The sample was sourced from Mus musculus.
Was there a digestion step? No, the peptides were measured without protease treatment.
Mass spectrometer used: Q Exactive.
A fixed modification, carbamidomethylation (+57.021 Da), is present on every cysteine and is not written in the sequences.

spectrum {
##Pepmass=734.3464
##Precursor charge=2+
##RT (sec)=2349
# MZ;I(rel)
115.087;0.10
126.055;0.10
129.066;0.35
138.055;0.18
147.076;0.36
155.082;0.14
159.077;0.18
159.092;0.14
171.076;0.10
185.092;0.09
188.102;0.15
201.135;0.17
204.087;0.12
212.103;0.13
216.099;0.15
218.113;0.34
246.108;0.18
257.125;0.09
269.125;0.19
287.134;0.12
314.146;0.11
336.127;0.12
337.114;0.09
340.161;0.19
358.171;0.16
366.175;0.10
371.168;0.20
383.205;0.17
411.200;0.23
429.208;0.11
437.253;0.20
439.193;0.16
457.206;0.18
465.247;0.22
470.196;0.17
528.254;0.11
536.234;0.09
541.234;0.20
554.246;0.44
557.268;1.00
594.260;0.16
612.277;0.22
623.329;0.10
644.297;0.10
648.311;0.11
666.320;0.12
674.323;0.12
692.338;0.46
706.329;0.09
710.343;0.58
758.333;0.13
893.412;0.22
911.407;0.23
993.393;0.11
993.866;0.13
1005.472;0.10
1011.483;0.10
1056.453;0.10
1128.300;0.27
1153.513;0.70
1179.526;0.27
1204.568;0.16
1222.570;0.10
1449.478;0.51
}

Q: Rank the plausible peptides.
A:
* TGSPGGPGVGGSPGGGAAGA, 0.99

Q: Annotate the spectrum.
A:
mz,ion
129.066,y2-H2O
147.076,y2
155.082,int PG
159.077,b2
185.092,int SP
212.103,int PGG
218.113,y3
246.108,b3
257.125,int GGAA
269.125,int GGPG
340.161,int PGGGA
366.175,int PGGPG
411.200,int PGGGAA
429.208,a6
439.193,b6-H2O
457.206,b6
465.247,int PGGPGV
554.246,b7
557.268,y8
644.297,y9
692.338,b9-H2O
710.343,b9
758.333,y11
893.412,b12-H2O
911.407,b12
1011.483,y14
1179.526,b16
1204.568,y17-H2O
1222.570,y17

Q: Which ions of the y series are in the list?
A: y2, y3, y8, y9, y11, y14 and y17.